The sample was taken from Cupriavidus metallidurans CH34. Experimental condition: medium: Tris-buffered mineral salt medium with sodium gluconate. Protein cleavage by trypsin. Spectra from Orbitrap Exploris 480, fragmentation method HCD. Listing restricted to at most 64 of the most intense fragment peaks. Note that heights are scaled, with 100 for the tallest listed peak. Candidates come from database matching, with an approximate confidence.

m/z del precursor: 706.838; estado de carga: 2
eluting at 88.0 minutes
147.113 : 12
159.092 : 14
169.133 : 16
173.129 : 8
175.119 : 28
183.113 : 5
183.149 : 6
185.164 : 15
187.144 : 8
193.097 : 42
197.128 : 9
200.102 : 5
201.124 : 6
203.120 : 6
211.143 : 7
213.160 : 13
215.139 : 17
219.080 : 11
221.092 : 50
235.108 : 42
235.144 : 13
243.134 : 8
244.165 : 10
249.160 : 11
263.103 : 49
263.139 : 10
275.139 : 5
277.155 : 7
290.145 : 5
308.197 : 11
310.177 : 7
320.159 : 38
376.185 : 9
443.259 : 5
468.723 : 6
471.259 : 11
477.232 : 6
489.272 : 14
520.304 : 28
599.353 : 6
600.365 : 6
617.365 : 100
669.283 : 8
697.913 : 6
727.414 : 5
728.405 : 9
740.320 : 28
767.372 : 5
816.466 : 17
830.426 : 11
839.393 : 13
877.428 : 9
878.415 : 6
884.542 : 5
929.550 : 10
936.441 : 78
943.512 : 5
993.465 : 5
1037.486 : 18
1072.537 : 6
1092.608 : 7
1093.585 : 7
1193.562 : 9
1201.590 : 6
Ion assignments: 175.119 [y1] | 235.108 [a2] | 263.103 [b2] | 290.145 [y2] | 376.185 [b3] | 468.723 [y8(2+)] | 477.232 [b4] | 669.283 [y5] | 740.320 [y6] | 839.393 [y7] | 936.441 [y8] | 1037.486 [y9]
Sequences that fit: {"DFLTPVASYEDR": "firm, 99%"}
PTMs: none; Formula: C63H93N15O22; Explained intensity: 30%; Cleavages seen: 8 of 11; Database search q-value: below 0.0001; Protein match: Homogentisate 1,2-dioxygenase (hmgA, Q1LF37); Measured neutral mass: 1411.661 Da
Probably mixed in: GYVYIAQPPLYK, charge 2, m/z 706.39; its peaks: 147.113 [y1] | 221.092 [b2] | 310.177 [y2] | 320.159 [b3] | 617.365 [y5] | 929.550 [y8] | 1092.608 [y9]